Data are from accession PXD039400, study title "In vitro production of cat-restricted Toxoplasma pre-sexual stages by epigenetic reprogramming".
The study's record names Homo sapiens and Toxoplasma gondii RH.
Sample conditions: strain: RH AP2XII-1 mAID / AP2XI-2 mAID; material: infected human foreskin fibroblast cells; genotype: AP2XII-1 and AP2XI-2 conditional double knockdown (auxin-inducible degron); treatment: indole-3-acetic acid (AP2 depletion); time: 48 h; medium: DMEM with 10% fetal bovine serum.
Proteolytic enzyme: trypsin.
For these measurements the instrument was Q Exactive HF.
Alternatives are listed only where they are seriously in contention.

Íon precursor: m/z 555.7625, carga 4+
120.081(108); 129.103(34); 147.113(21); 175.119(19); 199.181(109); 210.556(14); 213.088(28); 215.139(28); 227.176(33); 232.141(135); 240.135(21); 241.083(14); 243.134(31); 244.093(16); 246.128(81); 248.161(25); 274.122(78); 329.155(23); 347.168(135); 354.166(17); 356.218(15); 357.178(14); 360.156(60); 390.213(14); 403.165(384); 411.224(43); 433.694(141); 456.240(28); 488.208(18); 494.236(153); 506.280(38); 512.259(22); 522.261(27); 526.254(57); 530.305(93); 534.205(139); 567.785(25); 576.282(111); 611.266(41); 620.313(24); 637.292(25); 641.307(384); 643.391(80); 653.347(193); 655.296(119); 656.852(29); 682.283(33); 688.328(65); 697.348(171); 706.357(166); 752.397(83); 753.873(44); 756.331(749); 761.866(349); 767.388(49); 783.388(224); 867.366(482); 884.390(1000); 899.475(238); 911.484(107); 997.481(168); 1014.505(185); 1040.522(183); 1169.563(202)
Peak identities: 120.08 (imm(F)), 129.10 (y1-H2O), 147.11 (y1), 246.13 (a2), 248.16 (y2), 274.12 (b2), 403.17 (b3), 411.22 (y3), 456.24 (y7^2+), 526.25 (y4), 534.21 (b4), 576.28 (y9-H2O^2+), 655.30 (y5), 697.35 (y11-H2O^2+), 706.36 (y11^2+), 761.87 (y12-NH3^2+), 783.39 (y6), 911.48 (y7), 1040.52 (y8), 1169.56 (y9)
Putative IDs: {"C(cam)LEMFQELEEKKEDYTK": 0.99}
Modified residues: carbamidomethylation on C1; Formula: C96H150N22O34S2; Precursor mass error: +3.7 ppm; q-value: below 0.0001; Organism: Toxoplasma gondii; Measured neutral mass: 2219.021 Da; Order not fixed by the main ion series: C1-L2, F5-Q6, E7-L8